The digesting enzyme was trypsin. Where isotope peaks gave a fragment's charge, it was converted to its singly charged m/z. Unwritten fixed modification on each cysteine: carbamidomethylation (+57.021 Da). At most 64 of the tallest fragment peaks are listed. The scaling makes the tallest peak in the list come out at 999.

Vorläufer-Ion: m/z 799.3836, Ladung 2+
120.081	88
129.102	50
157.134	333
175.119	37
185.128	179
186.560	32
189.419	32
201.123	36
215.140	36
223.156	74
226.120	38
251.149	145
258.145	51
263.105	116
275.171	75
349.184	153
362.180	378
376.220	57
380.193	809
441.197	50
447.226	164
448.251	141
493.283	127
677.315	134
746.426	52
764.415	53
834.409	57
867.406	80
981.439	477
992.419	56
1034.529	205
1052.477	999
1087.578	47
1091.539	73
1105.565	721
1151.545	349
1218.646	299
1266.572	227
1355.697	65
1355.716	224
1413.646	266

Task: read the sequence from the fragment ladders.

The precursor's neutral mass is 1596.753 Da, given m/z 799.3836 and charge 2+.

Stepping through the y ions from the C-terminus, beginning from water plus a proton (19.018):
y1 175.119: +156.101 = R
y3 349.184: +174.065 = perhaps S + S
y4 448.251: +99.067 = V
y6 677.315: +229.064 = perhaps D + N (order unknown)
y7 867.406: +190.091 = W(+3.99)
y8 981.439: +114.033 = N
y9 1052.477: +71.038 = A
y10 1151.545: +99.068 = V
y11 1266.572: +115.027 = D
y12 1413.646: +147.074 = F
Final y -> MH+: 184.11 = perhaps A + L/I (order unknown)

Take a proton (1.007) as the start and read the b series from the N-terminus:
b2 185.128: +184.121 = perhaps A + L/I (order unknown)
b4 447.226: +262.098 = perhaps D + F, or M + M (order unknown)

These steps get as far as (184.121 Da)FDVANW(+3.99)(229.064 Da)V(174.065 Da)R, leaving the gaps open.

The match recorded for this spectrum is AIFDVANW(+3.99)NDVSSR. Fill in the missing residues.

184.121: AI, 184.121 by calculation
229.064: ND, 229.070 by calculation
174.065: SS, 174.064 by calculation
Calculated mass 1596.753 Da; observed 1596.753 Da.

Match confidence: 90%
Annotated peaks: 120.08 -> imm(F), 157.13 -> a_2, 175.12 -> y_1, 185.13 -> b_2, 263.11 -> internal-FD, 349.18 -> y_3, 447.23 -> b_4, 448.25 -> y_4, 677.32 -> y_6, 867.41 -> y_7, 981.44 -> y_8, 1052.48 -> y_9, 1151.55 -> y_10, 1266.57 -> y_11, 1413.65 -> y_12